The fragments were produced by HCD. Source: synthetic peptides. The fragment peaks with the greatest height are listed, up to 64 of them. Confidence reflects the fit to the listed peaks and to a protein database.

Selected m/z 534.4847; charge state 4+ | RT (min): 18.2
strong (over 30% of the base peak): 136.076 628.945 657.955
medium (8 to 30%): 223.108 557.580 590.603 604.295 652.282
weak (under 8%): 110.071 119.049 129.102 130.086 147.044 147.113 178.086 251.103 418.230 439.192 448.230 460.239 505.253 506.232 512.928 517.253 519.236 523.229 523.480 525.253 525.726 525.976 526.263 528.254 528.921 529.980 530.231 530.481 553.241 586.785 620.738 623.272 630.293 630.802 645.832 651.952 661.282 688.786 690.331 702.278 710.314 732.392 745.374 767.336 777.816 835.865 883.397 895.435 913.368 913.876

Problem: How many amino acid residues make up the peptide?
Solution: Residue count: 18.

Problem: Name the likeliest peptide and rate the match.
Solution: YSDVHNC(cam)SYNYKADAAEK, probability 99%

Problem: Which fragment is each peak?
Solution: 147.113 = y1 | 418.230 = y4 | 604.295 = y6 | 732.392 = y7 | 448.230 = y8 2+ | 505.253 = y9 2+ | 586.785 = y10 2+ | 630.293 = y11 2+ | 710.314 = y12 2+ | 767.336 = y13 2+ | 835.865 = y14 2+ | 557.580 = y14 3+ | 590.603 = y15 3+ | 628.945 = y16 3+ | 657.955 = y17 3+ | 251.103 = b2 | 620.738 = b10 2+ | 129.102 = y1-H2O | 130.086 = y1-NH3 | 223.108 = a2 | 529.980 = prec-H2O 4+ | 530.231 = prec-NH3 4+ | 439.192 = int SDVH | 110.071 = Imm-H | 136.076 = Imm-Y | 530.481 = prec-NH3 4+ isotope

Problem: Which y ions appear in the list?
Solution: y1, y4, y6, y7, y8, y9, y10, y11, y12, y13, y14, y15, y16 and y17.